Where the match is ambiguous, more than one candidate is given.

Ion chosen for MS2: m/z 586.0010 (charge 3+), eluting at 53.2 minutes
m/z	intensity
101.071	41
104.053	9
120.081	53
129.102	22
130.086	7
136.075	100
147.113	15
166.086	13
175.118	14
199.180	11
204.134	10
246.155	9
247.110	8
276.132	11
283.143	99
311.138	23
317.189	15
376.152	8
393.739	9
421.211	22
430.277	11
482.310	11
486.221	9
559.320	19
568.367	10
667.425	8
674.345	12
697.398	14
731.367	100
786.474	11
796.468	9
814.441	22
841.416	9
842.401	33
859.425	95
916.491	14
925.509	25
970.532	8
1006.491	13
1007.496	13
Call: RAIGIGVSTDPTKDVVK (fairly high, 90%)
Mods: none
Elemental formula: C76H134N22O25
Calculated mass: 1754.9890 Da
Precursor mass error: -4.5 ppm
Intensity explained: 9%
Backbone bonds with an ion: 3 of 16
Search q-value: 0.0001
Measured neutral mass: 1754.981 Da
Residues whose order the peaks leave open: R1-V7, S8-D10, P11-V16
Fragment ions: y1-H2O 129.102, y1-NH3 130.086, y1 147.113, y7(2+) 393.739, b7 667.425, y7 786.474, b10 970.532
Probably mixed in: YFQGDELAAR, charge 2, m/z 585.28; its peaks: y1 175.118, y2 246.155, b2 311.138, y4 430.277, y5 559.320, y6 674.345, y7 731.367, y8 859.425, y9 1006.491

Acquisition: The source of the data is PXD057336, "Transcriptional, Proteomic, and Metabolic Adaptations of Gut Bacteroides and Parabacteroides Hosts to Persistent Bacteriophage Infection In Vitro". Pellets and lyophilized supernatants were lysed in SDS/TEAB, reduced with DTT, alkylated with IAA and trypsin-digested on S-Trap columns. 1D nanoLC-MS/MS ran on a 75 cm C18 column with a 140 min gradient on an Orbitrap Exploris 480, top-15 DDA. The digesting enzyme was trypsin. Run on Orbitrap Exploris 480, fragmented with HCD.